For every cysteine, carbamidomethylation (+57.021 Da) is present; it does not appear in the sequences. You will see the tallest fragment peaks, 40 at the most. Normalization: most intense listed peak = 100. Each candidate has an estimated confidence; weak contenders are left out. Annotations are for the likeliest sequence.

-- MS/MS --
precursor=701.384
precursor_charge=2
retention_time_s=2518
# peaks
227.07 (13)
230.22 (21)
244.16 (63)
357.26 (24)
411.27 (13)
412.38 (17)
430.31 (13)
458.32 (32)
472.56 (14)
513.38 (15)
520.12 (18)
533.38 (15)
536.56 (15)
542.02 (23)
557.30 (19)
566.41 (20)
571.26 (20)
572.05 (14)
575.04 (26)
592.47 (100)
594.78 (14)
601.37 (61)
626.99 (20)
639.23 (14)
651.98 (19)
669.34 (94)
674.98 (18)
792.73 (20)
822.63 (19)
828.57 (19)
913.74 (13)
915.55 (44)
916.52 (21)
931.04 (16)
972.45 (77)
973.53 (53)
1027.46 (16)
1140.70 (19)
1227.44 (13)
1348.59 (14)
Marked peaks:
* 244.16 = y2
* 357.26 = y3
* 458.32 = y4
* 571.26 = y5
* 828.57 = y7
* 915.55 = y8
* 972.45 = y9
* 601.37 = y11^2
* 430.31 = b4
* 227.07 = y2-17
* 542.02 = y10-18^2
* 592.47 = y11-18^2
* 557.30 = b6-17
* 1027.46 = b10-18
* 916.52 = y8+i
* 973.53 = y9+i
Call: LSTQGSQELTLPK
Confidence: 0.99
Close rivals: none found
Elemental formula: C60H104N16O22
Bonds covered: 8 of 12
Order taken from the database: L1-S2, T3-Q4, Q7-E8, P12-K13

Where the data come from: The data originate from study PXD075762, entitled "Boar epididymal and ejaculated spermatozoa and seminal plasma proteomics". This one is from Sus scrofa domesticus. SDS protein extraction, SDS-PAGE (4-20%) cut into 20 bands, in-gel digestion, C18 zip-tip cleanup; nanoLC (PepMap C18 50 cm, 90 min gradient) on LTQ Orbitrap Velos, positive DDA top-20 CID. Experimental condition: strain: Pietrain; material: epididymal spermatozoa; health: mature fertile; fraction: gel band 15; extract: SDS extraction, SDS-PAGE in-gel tryptic digest. Digestion protease: trypsin. Acquired on LTQ Orbitrap Velos with CID. Fragment m/z values are accurate only to about 0.5.